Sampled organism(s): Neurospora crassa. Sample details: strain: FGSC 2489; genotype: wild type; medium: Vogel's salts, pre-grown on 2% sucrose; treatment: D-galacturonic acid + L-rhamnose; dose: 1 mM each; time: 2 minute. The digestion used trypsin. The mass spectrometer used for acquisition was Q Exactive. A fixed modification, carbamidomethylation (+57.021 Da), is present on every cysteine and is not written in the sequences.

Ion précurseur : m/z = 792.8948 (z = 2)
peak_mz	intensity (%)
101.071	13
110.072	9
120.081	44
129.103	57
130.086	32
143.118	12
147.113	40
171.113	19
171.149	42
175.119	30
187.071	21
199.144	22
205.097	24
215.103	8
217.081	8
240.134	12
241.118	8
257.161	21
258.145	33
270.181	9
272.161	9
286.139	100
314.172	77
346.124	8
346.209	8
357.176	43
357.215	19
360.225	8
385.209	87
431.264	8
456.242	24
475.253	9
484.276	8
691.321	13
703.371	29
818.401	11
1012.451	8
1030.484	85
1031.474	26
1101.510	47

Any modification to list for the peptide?
No modifications to list.

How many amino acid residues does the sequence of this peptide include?
It contains 17 residues.

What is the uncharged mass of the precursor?
1583.775 Da; that is (m/z − 1.00728) times 2.

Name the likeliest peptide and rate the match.
* VVDAVAPDDGSGAANVK [firm, 99%]

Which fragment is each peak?
- 129.103: y1-H2O
- 130.086: y1-NH3
- 143.118: internal AV-CO
- 147.113: y1
- 171.113: internal AV
- 171.149: a2
- 187.071: internal DA
- 199.144: b2
- 215.103: internal VD
- 286.139: internal VDA
- 314.172: b3
- 357.176: internal DAVA
- 357.215: a4
- 360.225: y3
- 385.209: b4
- 431.264: y4
- 484.276: b5
- 703.371: y8
- 818.401: y9
- 1030.484: y11
- 1101.510: y12

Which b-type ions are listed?
b2, b3, b4 and b5.